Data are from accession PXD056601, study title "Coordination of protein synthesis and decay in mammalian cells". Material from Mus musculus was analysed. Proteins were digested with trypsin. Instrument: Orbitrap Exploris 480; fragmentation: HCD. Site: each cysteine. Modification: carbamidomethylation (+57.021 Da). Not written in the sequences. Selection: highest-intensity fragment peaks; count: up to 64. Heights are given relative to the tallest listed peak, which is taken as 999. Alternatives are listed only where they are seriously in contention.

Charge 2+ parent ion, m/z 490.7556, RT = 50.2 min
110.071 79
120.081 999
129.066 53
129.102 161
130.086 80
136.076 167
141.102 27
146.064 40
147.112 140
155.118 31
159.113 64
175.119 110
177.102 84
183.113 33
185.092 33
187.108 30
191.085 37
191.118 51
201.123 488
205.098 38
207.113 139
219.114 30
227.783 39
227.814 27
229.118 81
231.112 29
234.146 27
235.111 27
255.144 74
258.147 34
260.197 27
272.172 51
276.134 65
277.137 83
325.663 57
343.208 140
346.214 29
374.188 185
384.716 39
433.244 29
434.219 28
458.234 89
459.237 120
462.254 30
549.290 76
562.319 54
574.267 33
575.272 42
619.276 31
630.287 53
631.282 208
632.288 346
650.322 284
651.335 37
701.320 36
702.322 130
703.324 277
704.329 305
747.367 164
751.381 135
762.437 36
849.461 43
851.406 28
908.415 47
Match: MSTVSQSLK
Confidence in the match: 90%
Other possibilities: nothing close
Modified residues: none; Monoisotopic mass: 979.5008 Da; Intensity explained: 9%; Cleavages seen: 5 of 8; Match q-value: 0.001; From protein: Uveal autoantigen with coiled-coil domains and ankyrin repeats (Uaca, Q8CGB3); Position in protein: 934-942; Taxon: Mus musculus; Residues whose order the peaks leave open: T3-V4, S5-S7
Assignments:
147.112	y1
260.197	y2
562.319	y5
762.437	y7
849.461	y8
129.102	y1-H2O
130.086	y1-NH3
191.085	a2